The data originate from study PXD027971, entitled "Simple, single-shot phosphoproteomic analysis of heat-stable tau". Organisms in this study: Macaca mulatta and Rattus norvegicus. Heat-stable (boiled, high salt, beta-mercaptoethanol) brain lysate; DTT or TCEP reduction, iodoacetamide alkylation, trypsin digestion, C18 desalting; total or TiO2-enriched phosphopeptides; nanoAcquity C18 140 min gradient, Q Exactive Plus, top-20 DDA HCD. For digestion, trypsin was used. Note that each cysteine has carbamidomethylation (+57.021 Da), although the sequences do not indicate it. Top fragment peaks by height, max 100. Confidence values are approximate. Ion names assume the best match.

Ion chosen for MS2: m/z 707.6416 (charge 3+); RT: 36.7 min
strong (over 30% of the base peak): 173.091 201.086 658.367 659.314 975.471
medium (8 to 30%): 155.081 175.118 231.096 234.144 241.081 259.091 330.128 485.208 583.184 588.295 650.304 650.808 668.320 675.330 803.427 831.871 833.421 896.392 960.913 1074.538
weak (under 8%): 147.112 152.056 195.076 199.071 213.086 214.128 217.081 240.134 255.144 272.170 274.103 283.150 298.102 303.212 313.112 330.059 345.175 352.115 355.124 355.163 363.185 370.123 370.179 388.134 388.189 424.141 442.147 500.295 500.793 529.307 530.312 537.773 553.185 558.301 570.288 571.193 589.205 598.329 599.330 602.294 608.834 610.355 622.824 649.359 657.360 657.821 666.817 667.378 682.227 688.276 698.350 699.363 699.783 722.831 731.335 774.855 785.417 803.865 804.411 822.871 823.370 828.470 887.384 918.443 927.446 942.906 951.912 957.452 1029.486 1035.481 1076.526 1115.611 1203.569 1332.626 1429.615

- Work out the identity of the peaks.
  147.11 -> y1 +K; 234.14 -> y2 +S; 363.19 -> y3 +E; 588.30 -> y5 +PQ; 675.33 -> y6 +S; 803.43 -> y7 +K; 918.44 -> y8 +D; 975.47 -> y9 +G; 1074.54 -> y10 +V; 537.77 -> y10++; 1203.57 -> y11 +E; 602.29 -> y11++; 1332.63 -> y12 +E; 666.82 -> y12++; 731.34 -> y13++ +E; 774.86 -> y14++ +S; 831.87 -> y16++ +GG; 896.39 -> y17++ +E; 960.91 -> y18++ +E; 201.09 -> b2 +AE; 330.13 -> b3 +E; 345.18 -> y3-H2O; 570.29 -> y5-H2O; 785.42 -> y7-H2O; 957.45 -> y9-H2O; 822.87 -> y16-H2O++; 887.38 -> y17-H2O++; 951.91 -> y18-H2O++; 173.09 -> a2; 199.07 -> int SE-H2O; 217.08 -> int SE; 231.10 -> int EE-CO; 241.08 -> int EE-H2O; 259.09 -> int EE; 274.10 -> int GSE; 370.12 -> int EEE-H2O; 388.13 -> int EEE; 823.37 -> y16-H2O++ iso1

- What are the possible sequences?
  AEEEGGSEEEVGDKSPQESK
Confidence in the match: 99%